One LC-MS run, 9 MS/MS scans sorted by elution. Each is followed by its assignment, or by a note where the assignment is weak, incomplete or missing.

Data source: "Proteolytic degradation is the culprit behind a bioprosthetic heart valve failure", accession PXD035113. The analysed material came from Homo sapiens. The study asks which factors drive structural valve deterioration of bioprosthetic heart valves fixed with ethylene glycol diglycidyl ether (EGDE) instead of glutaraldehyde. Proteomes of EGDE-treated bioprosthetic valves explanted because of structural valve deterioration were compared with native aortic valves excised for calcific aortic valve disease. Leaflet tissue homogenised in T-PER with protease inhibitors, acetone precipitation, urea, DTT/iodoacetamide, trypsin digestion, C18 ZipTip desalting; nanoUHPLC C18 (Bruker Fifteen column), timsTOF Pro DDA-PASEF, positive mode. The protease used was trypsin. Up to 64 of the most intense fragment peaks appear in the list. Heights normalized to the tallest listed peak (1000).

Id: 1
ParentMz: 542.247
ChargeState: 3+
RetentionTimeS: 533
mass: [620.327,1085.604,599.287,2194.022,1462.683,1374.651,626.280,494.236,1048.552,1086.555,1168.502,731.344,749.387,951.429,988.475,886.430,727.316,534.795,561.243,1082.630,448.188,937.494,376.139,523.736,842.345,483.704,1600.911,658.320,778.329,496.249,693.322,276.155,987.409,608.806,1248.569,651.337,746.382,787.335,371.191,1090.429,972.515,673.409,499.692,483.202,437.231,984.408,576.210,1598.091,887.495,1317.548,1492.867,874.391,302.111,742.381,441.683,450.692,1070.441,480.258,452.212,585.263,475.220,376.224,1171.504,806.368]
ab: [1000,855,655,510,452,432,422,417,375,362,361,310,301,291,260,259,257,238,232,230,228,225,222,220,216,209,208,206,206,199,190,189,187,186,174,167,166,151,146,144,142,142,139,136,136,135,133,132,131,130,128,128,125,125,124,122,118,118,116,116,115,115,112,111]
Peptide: YSC[+57.0215]QVTHEGSTVEK - 0.99
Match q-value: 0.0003
Cleavage: one end was not made by the enzyme
Order not fixed by the main ion series: C3-Q4, H7-E8, G9-V12, E13-K14
Marked peaks: 620.33 y6; 599.29 y11-NH3++; 1374.65 y12; 494.24 y9++; 1086.56 y10; 731.34 y13++; 886.43 y8; 276.16 y2; 987.41 b8-H2O

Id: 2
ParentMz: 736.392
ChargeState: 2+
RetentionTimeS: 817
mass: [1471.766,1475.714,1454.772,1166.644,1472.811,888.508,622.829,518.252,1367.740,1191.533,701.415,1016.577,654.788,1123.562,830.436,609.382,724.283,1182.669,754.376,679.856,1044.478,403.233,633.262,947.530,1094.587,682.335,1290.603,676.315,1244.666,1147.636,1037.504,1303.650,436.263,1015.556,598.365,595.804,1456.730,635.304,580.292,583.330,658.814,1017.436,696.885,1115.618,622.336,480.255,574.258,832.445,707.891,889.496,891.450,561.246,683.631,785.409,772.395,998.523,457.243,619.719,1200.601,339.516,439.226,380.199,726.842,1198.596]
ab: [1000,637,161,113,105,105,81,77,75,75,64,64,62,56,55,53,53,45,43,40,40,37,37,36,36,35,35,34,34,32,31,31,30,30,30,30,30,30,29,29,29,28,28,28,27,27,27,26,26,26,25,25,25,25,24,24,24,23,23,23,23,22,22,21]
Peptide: LDEVK[+57.0215]EQVAEVR - 0.40
Marked peaks: 830.44 y7; 754.38 b6-NH3; 679.86 y11++; 403.23 y3; 1015.56 y8; 622.34 y10++; 998.52 b8; 457.24 y4-NH3; 439.23 b4-H2O; 1198.60 b10

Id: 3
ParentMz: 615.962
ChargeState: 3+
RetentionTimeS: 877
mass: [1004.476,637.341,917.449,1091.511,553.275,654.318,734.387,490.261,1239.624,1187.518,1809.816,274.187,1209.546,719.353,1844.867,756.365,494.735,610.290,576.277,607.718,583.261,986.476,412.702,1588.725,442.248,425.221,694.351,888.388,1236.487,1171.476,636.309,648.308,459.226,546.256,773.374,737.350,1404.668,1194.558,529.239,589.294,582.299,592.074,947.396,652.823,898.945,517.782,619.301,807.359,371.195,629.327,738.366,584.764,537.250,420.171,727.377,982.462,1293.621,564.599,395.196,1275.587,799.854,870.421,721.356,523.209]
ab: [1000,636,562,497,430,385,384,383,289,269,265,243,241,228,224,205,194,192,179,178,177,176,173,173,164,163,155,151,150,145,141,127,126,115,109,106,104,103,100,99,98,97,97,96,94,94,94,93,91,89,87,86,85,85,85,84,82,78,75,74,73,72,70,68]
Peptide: HTSVQTTSSGS[-18.0106]GPFTDVR - 0.65
Marked peaks: 1004.48 y10; 637.34 y5; 917.45 y9; 1091.51 y11; 553.28 b5; 654.32 b6; 734.39 y6; 490.26 y4; 274.19 y2; 1209.55 b13; 610.29 parent-NH3+++; 986.48 y10-H2O; 412.70 b8-H2O++; 425.22 b4; 636.31 b6-H2O; 459.23 y9++; 546.26 y11++; 737.35 b7-H2O; 537.25 y11-H2O++; 1293.62 y13; 1275.59 y13-H2O

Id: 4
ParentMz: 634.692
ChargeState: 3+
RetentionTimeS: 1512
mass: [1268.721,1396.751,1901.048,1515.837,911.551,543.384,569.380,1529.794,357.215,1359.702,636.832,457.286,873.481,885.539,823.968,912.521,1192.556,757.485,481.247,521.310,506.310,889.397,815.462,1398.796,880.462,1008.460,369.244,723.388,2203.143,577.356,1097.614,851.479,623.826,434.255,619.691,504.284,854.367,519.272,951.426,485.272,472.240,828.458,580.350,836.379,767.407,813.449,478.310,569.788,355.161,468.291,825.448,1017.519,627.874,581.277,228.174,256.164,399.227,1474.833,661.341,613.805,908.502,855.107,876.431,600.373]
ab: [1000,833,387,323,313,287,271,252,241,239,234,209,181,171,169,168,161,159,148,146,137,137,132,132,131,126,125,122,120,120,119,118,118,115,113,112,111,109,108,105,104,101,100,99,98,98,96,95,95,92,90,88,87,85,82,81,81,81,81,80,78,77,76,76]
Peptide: [+57.0215]-VVLHPNYHQVDIGLIK - 0.90
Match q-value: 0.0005
Source protein: Haptoglobin-related protein (HPR, P00739)
Order not fixed by the main ion series: P5-Y7, V10-D11, I12-G13, L14-K16
Marked peaks: 1396.75 y12; 543.38 y5; 1529.79 b13; 1359.70 b11; 873.48 y15++; 885.54 y8; 823.97 y14++; 757.49 y7; 506.31 b4; 880.46 b7; 369.24 b3; 767.41 y13++; 478.31 a4; 1017.52 b8; 228.17 a2; 256.16 b2

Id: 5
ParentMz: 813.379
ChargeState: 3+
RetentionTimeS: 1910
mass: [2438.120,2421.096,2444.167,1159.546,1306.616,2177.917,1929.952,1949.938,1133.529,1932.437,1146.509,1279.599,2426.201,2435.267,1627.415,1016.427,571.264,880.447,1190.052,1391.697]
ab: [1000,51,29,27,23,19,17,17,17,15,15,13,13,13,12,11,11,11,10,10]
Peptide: RPEVDVMC[+57.0215]TAFHDNEETFLK - 0.90
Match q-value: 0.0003
Source protein: Albumin (ALB, P02768)
Cleavage: one end was not made by the enzyme
Order not fixed by the main ion series: R1-A10, H12-D13, N14-T17, F18-L19
Marked peaks: 2438.12 parent; 1159.55 b10; 1306.62 b11; 1146.51 b19++; 1279.60 y10; 1016.43 b17++; 571.26 b10-H2O++; 880.45 y7

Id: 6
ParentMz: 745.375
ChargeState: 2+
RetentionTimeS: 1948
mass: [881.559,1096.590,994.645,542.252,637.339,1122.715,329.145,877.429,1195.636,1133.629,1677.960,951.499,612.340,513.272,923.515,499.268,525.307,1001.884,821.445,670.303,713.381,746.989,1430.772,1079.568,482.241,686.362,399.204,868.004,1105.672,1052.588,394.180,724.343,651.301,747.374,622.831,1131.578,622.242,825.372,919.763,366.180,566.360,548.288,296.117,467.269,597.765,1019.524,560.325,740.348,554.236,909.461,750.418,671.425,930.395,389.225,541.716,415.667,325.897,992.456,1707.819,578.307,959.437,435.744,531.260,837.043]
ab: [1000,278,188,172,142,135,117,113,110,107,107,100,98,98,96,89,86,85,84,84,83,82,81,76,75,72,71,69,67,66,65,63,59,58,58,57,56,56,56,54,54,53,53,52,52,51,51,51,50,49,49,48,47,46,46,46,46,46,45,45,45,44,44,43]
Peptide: FM[+15.9949]VFQALAQYQK - 0.65
Marked peaks: 1096.59 y9; 637.34 y5; 1195.64 y10; 821.45 y7; 713.38 parent-CH4SO++; 1079.57 y9-NH3; 394.18 b3; 651.30 b5-H2O; 366.18 a3; 548.29 y4-H2O; 740.35 b6; 750.42 y6

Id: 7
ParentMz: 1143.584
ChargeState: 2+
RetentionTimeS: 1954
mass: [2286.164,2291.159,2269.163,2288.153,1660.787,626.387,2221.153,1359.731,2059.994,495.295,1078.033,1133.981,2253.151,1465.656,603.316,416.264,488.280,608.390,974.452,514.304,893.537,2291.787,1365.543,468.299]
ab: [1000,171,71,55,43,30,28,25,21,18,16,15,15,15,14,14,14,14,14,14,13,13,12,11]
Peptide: ILLQGTPVAQM[+15.9949]TEDAVDAERL - 0.90
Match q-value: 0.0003
Source protein: Complement C3 (C3, P01024)
Cleavage: one end was not made by the enzyme
Order not fixed by the main ion series: L3-T6, P7-A9, Q10-V16, A18-R20
Marked peaks: 2286.16 parent; 1660.79 y15; 626.39 b6; 2059.99 y19; 1078.03 b20++; 603.32 y5; 488.28 y4; 893.54 b9

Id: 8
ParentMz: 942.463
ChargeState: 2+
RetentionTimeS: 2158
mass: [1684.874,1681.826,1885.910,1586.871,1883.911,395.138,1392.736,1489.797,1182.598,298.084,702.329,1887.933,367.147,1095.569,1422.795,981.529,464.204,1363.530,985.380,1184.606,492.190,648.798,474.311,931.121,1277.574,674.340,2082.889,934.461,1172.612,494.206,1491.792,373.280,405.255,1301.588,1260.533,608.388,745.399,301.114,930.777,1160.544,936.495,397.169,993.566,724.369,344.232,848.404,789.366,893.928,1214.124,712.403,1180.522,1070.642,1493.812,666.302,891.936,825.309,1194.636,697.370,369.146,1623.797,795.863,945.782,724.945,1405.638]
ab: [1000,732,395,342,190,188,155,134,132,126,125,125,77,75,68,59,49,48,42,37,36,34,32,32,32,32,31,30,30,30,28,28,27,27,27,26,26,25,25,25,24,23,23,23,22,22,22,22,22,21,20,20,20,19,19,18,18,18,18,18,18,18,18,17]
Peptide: C[+39.9949]GPPPPISNGDTTSFLLK - 0.40
Marked peaks: 1586.87 y15; 1883.91 parent; 395.14 b4; 1392.74 y13; 1489.80 y14; 1182.60 y11; 298.08 b3; 702.33 b7; 1095.57 y10; 981.53 y9; 492.19 b5; 373.28 y3; 1260.53 b13-NH3; 745.40 y14++; 789.37 b8

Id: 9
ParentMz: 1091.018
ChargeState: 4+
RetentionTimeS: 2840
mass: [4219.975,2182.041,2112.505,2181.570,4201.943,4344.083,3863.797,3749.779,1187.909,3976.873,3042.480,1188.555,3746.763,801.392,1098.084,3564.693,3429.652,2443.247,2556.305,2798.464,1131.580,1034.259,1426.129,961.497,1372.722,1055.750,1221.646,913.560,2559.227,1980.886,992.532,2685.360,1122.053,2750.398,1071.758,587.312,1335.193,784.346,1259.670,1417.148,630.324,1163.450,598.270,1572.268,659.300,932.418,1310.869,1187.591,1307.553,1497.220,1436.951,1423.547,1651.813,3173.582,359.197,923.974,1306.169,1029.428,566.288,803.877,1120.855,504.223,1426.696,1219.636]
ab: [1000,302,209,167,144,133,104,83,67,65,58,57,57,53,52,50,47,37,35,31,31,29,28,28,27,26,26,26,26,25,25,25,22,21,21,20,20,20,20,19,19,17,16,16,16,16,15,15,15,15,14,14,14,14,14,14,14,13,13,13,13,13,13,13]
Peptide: AAPFNN[-17.0265]WM[+15.9949]EGAMEDLQDTFIVHTIEEIQGLTTAHEQFK - 0.10; else AAPFNNWMEGAM[+15.9949]EDLQ[-17.0265]DTFIVHTIEEIQGLTTAHEQFK - 0.10; else AAPFNN[-17.0265]WMEGAM[+15.9949]EDLQDTFIVHTIEEIQGLTTAHEQFK - 0.05; else AAPFN[-17.0265]NWMEGAM[+15.9949]EDLQDTFIVHTIEEIQGLTTAHEQFK - 0.05
Localization is not certain.
Marked peaks under the best match: 4201.94 y36-NH3; 3042.48 y26; 3746.76 y32-NH3; 2798.46 y24; 1131.58 y10; 1372.72 y12; 1221.65 y21++; 2685.36 y23; 784.35 b7; 630.32 y11++; 598.27 b6; 3173.58 y27; 566.29 y10++